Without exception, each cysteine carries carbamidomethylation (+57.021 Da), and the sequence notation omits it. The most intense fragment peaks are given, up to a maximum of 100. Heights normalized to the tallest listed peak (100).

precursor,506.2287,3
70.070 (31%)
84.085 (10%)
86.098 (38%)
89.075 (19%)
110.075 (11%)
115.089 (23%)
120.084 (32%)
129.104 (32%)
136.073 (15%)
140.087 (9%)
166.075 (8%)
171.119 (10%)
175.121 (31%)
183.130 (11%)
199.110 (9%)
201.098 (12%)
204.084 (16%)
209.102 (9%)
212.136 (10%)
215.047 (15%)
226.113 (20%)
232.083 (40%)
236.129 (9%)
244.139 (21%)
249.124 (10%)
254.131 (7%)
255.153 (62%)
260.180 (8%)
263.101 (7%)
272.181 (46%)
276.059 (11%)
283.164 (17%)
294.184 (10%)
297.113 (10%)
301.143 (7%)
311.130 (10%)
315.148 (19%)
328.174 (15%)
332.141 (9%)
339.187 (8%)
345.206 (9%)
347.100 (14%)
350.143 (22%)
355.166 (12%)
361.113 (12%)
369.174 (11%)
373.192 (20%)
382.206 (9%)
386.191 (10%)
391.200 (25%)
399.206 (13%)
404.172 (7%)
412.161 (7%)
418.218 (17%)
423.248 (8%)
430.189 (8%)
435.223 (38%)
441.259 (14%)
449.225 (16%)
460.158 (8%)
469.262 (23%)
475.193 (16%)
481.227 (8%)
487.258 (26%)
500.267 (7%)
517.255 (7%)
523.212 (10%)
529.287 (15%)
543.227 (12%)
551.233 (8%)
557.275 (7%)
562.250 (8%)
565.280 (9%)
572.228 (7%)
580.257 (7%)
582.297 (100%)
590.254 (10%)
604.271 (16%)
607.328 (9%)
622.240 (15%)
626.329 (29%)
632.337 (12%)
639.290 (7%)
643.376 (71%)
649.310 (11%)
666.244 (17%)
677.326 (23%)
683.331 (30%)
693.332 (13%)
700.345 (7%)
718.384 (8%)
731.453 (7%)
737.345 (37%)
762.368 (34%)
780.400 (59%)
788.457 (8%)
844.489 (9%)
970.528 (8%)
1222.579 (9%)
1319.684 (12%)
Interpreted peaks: y1 (175.121), y2 (272.181), y3 (435.223), y4 (582.297), y5 (683.331), y6 (780.400), b2 (232.083), b3 (347.100), b4 (475.193), b5 (622.240), y2-NH3 (255.153), y3-NH3 (418.218), y4-NH3 (565.280), y6-H2O (762.368), y6-NH3^2 (382.206), b5-H2O (604.271), a2 (204.084), int(DKF) (391.200), int(CDKF) (551.233), imm. Y (136.073)
Candidate: ACDKFDPTFYPR, 99%
Elemental formula: C69H97N17O20S
Monoisotopic mass: 1515.6816 Da
Error: -11.4 ppm
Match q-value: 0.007
Source protein: coproporphyrinogen oxidase (VNO77_29553, A0AAN9KM28)

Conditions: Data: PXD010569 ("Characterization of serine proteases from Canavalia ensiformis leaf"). The sample was taken from Canavalia ensiformis. Serine protease activity in a water extract of Canavalia ensiformis leaves was enriched by benzamidine-sepharose affinity chromatography. The enriched fraction was separated by SDS-PAGE, and gel bands were excised and analysed by LC-MS/MS to identify the proteases. Sample conditions: run type: fraction series; material: leaf; extract: water extract, benzamidine-sepharose affinity eluate (serine protease enriched); fraction: gel band 9. The sample was digested using trypsin. Acquisition instrument: Q-Tof micro.